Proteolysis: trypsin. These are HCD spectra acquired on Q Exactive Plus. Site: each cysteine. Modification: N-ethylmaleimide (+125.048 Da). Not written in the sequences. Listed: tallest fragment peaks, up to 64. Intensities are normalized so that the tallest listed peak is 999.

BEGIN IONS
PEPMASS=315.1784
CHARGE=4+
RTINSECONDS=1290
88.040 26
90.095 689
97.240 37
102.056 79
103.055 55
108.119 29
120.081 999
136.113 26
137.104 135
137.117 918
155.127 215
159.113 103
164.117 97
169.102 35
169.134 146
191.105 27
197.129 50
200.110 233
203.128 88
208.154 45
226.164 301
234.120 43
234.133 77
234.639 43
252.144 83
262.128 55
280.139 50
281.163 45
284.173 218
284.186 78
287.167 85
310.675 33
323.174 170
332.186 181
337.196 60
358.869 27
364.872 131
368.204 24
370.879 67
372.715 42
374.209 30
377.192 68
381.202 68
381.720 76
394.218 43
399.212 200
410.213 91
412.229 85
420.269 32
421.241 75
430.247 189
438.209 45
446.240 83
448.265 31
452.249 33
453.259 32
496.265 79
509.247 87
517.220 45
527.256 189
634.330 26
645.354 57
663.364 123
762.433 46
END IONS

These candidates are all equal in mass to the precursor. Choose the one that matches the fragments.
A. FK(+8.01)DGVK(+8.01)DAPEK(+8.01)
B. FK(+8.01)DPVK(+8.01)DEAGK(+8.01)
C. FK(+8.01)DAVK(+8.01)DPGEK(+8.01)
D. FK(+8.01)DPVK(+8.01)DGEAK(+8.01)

FK(+8.01)DPVK(+8.01)DGEAK(+8.01), candidate D. In terms of matched b and y ions, the counts are 8 for A, 14 for B, 8 for C and 16 for D.

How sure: 0.99
Peak labels: 120.081: immonium F | 137.117: y(1)-18 | 226.164: y(2) | 200.110: b(3)^2 | 155.127: y(1) | 399.212: b(3) | 430.247: y(8)^2 | 527.256: y(5) | 332.186: y(6)^2 | 169.134: int PV-28 | 663.364: y(6) | 509.247: y(5)-18 | 412.229: y(4) | 287.167: y(8)^3 | 252.144: int K(+8.01)D | 496.265: b(4) | 102.056: immonium E | 284.186: b(2) | 381.720: y(7)^2 | 421.241: y(8)-18^2 | 381.202: b(3)-18 | 370.879: y(10)^3 | 337.196: y(3)-18 | 645.354: y(6)-18 | 197.129: int PV | 762.433: y(7) | 438.209: int K(+8.01)DGE | 208.154: y(2)-18 | 394.218: y(4)-18 | 372.715: y(7)-18^2 | 169.102: y(3)-18^2 | 452.249: b(8)^2 | 310.675: p-18^4 | 448.265: int K(+8.01)DPV | 191.105: b(3)-18^2 | 88.040: immonium D | 634.330: int PVK(+8.01)DGE